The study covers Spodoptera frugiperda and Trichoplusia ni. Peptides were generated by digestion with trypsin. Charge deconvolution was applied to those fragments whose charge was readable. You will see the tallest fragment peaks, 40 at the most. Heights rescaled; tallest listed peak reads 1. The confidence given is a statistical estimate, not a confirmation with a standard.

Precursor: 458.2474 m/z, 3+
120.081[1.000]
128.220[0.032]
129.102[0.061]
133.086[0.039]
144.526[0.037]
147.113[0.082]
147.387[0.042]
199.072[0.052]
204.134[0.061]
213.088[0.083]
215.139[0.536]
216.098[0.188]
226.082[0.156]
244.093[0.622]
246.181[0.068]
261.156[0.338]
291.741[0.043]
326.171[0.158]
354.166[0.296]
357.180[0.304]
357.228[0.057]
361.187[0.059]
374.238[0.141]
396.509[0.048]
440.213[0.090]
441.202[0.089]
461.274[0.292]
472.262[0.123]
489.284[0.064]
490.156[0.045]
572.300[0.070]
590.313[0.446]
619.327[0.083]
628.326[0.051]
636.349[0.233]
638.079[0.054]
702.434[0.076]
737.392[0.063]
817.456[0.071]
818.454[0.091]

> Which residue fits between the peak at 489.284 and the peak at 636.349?
The gap equals 147.065 and corresponds to phenylalanine (F), which has a residue mass of 147.068.

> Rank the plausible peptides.
KFVNFFESLGGK [99%]

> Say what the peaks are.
{"120.081": "imm. F", "590.313": "y6", "261.156": "y3", "461.274": "y5", "636.349": "b5", "374.238": "y4", "472.262": "b4-NH3", "619.327": "b5-NH3", "147.113": "y1", "572.300": "y6-H2O", "489.284": "b4", "737.392": "y7", "129.102": "y1-H2O", "204.134": "y2", "361.187": "int(FVN)", "357.228": "b3-H2O"}

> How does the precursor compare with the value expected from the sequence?
That is an error of +1.2 ppm, since the calculated m/z is 458.2468.

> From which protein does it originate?
Juvenile hormone esterase isoform X1 (LOC118280278, A0A9R0ESG7, Spodoptera frugiperda), residues 832 to 843; it is shared, with other genes numbering 2.